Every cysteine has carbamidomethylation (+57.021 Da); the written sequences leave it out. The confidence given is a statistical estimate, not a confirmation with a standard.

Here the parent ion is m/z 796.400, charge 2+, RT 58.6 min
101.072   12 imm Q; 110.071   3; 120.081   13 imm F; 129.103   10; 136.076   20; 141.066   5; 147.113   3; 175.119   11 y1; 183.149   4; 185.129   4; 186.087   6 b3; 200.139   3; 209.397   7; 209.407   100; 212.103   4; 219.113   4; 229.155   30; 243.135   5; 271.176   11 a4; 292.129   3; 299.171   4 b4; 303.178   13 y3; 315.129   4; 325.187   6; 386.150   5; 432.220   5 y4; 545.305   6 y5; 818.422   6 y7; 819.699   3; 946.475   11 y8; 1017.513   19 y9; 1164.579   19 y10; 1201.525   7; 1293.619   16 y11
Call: GGAIEFAQCLLEAGR
P(correct): 0.99
Molecular formula: C68H110N20O22S | Explained intensity: 40% | Backbone bonds with an ion: 10 of 14 | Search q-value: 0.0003

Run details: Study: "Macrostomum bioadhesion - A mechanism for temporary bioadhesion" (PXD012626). The sample originates from Macrostomum lignano. Recorded for this sample: strain: DV1; material: tail tissue; extract: deglycosylated. Peptides were produced with trypsin as the protease. Instrument and fragmentation method: Q Exactive, HCD.